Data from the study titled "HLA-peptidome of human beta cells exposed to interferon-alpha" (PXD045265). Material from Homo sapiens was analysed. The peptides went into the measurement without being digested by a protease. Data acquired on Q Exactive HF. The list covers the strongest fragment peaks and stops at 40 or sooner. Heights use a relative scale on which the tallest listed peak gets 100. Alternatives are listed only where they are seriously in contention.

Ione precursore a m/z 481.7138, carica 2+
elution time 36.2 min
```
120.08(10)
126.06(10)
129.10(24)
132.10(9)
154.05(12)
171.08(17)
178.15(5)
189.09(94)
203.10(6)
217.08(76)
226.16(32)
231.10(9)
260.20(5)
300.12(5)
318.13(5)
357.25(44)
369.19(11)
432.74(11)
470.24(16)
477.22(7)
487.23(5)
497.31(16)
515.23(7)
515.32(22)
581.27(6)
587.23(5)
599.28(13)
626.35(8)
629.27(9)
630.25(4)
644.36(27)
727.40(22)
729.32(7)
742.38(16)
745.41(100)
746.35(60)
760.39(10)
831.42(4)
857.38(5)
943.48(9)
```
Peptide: SEFETHNV (confident)
Modifications: none; Mass error: -1.1 ppm; Share of listed intensity explained: 40%; Bond coverage: 4 of 7; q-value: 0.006; Protein match: Methylcytosine dioxygenase TET2 (TET2, Q6N021); Position in protein: 795-802; Species: Homo sapiens
Annotated peaks: 120.08 -> Imm-F, 189.09 -> a2, 217.08 -> b2, 369.19 -> y3, 470.24 -> y4, 515.23 -> FETH internal, 581.27 -> y5-H2O, 599.28 -> y5, 729.32 -> y6-NH3, 746.35 -> y6, 857.38 -> y7-H2O